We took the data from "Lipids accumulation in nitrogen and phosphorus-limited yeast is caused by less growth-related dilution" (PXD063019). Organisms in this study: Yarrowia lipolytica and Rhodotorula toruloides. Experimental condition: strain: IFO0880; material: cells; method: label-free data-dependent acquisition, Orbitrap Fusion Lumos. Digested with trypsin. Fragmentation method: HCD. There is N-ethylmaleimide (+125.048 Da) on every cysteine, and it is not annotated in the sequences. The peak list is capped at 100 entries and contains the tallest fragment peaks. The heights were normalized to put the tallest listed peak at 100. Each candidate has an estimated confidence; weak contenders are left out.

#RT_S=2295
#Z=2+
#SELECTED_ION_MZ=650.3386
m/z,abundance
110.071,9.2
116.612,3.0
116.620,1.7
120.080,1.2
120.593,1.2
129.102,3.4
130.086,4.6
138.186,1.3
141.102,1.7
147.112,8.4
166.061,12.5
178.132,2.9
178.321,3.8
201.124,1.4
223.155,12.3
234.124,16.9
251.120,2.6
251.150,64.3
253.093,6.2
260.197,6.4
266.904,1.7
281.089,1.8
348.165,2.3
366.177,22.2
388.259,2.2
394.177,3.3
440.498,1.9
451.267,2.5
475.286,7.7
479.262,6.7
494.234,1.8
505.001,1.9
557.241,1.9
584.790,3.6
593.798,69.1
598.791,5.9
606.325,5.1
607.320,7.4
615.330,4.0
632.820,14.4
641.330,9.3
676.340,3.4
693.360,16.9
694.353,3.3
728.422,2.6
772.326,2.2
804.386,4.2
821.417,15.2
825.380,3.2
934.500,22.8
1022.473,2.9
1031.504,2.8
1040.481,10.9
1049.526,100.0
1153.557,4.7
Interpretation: LHDLQSMSQIK, 99%
Mods: none | Mass error: -2.0 ppm | Precursor neutral mass: 1298.663 Da
Explained peaks: imm H (110.07), y1-H2O (129.10), y1-NH3 (130.09), y1 (147.11), a2 (223.16), b2 (251.15), internal HD (253.09), y2 (260.20), b3-H2O (348.17), b3 (366.18), y3 (388.26), a4 (451.27), y4 (475.29), b4 (479.26), internal HDLQ (494.23), y10-H2O^2+ (584.79), y10^2+ (593.80), y5 (606.33), b5 (607.32), parent-H2O^2+ (641.33), b6-H2O (676.34), y6 (693.36), b6 (694.35), y7-NH3 (804.39), y7 (821.42), y8 (934.50), b9-H2O (1022.47), b9 (1040.48), y9 (1049.53), b10 (1153.56)